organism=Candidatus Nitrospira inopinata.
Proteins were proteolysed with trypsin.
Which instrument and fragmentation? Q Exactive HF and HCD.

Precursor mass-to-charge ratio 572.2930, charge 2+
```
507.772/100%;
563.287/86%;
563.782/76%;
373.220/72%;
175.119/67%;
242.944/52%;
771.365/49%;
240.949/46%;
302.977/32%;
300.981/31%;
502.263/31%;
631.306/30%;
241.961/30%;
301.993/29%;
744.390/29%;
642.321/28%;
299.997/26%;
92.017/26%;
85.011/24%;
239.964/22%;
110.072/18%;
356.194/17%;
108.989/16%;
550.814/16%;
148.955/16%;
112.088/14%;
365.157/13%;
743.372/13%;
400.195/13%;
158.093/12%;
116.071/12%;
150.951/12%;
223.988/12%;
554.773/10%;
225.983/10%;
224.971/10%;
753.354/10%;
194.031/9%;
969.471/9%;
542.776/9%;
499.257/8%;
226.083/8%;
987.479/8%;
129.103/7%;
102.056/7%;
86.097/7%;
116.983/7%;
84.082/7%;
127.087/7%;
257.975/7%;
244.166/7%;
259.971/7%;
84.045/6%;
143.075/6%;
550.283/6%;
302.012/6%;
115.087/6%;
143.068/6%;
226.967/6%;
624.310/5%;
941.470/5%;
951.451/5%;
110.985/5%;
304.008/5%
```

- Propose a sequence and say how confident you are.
  ENRIEEPTR
Posterior probability: 99%

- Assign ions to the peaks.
  Imm-E-18 84.045, Imm-L/I 86.097, a1 102.056, Imm-R-17 112.088, y1-17 158.093, y1 175.119, b2-18 226.083, y3-17 356.194, y3 373.220, b3 400.195, y8-17(2+) 499.257, y4 502.263, y8(2+) 507.772, parent-18(2+) 563.287, parent-17(2+) 563.782, b5-18 624.310, y5 631.306, b5 642.321, a6 743.372, y6 744.390, b6-18 753.354, b6 771.365, a8 941.470, b8-18 951.451, b8 969.471

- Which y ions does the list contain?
  y1, y3, y4, y5, y6 and y8.

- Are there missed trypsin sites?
  The chain stayed uncut after R3, which makes 1.